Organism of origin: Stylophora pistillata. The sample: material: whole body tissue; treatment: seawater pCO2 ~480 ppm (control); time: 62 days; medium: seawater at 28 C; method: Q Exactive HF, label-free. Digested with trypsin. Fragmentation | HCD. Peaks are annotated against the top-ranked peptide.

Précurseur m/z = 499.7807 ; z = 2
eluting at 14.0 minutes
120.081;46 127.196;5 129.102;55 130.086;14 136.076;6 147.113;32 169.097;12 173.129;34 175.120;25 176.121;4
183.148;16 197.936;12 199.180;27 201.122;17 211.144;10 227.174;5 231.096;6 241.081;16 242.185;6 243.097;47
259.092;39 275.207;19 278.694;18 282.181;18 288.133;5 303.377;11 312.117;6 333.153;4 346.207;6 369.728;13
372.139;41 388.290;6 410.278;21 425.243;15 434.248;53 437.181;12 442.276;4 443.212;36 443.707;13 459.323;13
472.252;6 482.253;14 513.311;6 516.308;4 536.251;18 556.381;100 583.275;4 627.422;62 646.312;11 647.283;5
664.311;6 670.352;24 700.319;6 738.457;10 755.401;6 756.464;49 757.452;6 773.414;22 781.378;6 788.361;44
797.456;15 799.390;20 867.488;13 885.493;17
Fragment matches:
| m/z | ion |
|---|---|
| 147.113 | y1 |
| 275.207 | y2 |
| 388.290 | y3 |
| 556.381 | y5 |
| 278.694 | y5^2 |
| 627.422 | y6 |
| 756.464 | y7 |
| 243.097 | b2 |
| 372.139 | b3 |
| 129.102 | y1-18 |
| 130.086 | y1-17 |
| 738.457 | y7-18 |
| 369.728 | y7-18^2 |
| 867.488 | y8-18 |
| 434.248 | y8-18^2 |
| 169.097 | internal AP |
| 231.096 | internal EE-28 |
| 241.081 | internal EE-18 |
| 242.185 | internal LK |
| 259.092 | internal EE |
| 282.181 | internal PAL |
| 410.278 | internal PALK |
Sequence: [+42.0106]-AEEAPALKK
Match confidence: 0.99
Chemical formula: C44H75N11O15
Monoisotopic mass: 997.5444 Da
Explained intensity: 53%
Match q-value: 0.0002
Protein: Uncharacterized protein (AWC38_SpisGene11388, A0A2B4S690)
Position in protein: 2-10
Taxon: Stylophora pistillata
Precursor neutral mass: 997.547 Da
Order taken from the database: A1-E2, P5-A6